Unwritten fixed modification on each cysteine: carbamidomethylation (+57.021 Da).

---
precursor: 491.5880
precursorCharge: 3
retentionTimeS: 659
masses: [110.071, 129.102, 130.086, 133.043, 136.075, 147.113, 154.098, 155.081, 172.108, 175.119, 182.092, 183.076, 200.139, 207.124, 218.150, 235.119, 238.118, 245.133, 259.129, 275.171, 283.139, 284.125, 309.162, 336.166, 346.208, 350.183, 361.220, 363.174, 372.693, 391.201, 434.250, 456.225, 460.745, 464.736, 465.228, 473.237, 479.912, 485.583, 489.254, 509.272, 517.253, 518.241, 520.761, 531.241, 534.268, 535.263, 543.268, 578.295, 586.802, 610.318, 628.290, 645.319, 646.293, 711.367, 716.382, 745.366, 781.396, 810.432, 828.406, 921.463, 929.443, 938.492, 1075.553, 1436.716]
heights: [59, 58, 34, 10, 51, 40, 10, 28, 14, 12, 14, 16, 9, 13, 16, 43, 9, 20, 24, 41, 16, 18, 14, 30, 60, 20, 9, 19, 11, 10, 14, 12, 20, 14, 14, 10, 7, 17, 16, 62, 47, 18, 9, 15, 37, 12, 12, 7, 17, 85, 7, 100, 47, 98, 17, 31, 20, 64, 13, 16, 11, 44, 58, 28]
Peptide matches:
* QATPHQVTTYAGAK - 0.99
Mods: none
Precursor mass error: +0.2 ppm
Intensity explained: 70%
Source protein: Linoleate diol synthase (SMACR_09193, A0A8S9A3N1)
Residues: 707-720
Species: Sordaria macrospora
Annotation:
- y7, 711.367
- y6, 610.318
- y8, 810.432
- y5, 509.272
- y4, 346.208
- Imm-H, 110.071
- y10, 1075.553
- y1-H2O, 129.102
- Imm-Y, 136.075
- b6-NH3, 646.293
- b5-H2O, 517.253
- y9, 938.492
- internal PH, 235.119
- y3, 275.171
- y1, 147.113
- y1-NH3, 130.086
- b7-NH3, 745.366
- internal TPH, 336.166
- b5-H2O++, 259.129
- y9-H2O++, 460.745
- internal PHQ, 363.174
- b3-NH3, 284.125
- prec-H2O+++, 485.583
- y11++, 586.802
- b2-NH3, 183.076
- b3-H2O, 283.139
- y2, 218.150
- y9-NH3, 921.463
- a2, 172.108
- b2-H2O, 182.092
- internal PH-CO, 207.124
- b5, 535.263
- b7-H2O++, 372.693
- y2-H2O, 200.139
- y11-NH3++, 578.295

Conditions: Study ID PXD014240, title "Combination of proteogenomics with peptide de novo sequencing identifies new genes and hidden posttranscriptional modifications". organism=Sordaria macrospora. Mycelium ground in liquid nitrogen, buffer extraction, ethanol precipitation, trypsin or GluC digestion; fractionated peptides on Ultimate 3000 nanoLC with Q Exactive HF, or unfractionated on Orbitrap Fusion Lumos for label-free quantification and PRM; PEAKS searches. Experimental condition: strain: R19027 (wild type); genotype: wild type; genome: PRJNA391581; material: mycelium; time: 7 days; medium: BMM liquid medium; method: trypsin digestion, pH 8. Peptides were generated by digestion with trypsin.